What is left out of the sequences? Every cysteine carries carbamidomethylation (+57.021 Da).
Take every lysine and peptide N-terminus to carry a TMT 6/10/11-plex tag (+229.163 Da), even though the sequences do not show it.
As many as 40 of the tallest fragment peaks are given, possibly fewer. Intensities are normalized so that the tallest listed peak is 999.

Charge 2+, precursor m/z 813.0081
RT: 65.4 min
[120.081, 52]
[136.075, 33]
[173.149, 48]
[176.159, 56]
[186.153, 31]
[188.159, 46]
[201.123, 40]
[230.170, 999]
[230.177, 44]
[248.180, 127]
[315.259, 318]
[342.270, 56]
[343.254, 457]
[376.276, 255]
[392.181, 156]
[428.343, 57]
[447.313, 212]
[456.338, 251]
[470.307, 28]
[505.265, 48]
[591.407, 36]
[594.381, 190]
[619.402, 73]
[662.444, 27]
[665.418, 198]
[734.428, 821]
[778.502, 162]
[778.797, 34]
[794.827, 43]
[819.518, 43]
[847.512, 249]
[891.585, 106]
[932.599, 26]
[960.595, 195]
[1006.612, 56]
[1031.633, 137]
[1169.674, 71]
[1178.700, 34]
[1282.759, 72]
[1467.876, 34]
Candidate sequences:
* ILYDILAFAK (confidence 0.99)
PTMs: only the fixed ones
Formula: C74[13C]8H131N13[15N]2O18
Share of listed intensity explained: 90%
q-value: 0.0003
Protein: DnaJ homolog subfamily C member 10 (Dnajc10, Q498R3)
Location: 439-448
Organism: Rattus norvegicus
Precursor neutral mass: 1624.002 Da
Matched peaks:
F immonium: 120.081
Y immonium: 136.075
intact tag: 230.170
a1: 315.259
b1: 343.254
y1: 376.276
LYD internal: 392.181
a2: 428.343
y2: 447.313
b2: 456.338
LYDI internal: 505.265
a3: 591.407
y3: 594.381
b3: 619.402
y4: 665.418
b4: 734.428
y5: 778.502
a5: 819.518
b5: 847.512
y6: 891.585
a6: 932.599
b6: 960.595
y7: 1006.612
b7: 1031.633
y8: 1169.674
b8: 1178.700
y9: 1282.759

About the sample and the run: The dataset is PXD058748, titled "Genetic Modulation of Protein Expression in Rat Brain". The sample was taken from Rattus norvegicus. Proteolysis was carried out with trypsin. Which instrument and fragmentation? Orbitrap Fusion and HCD.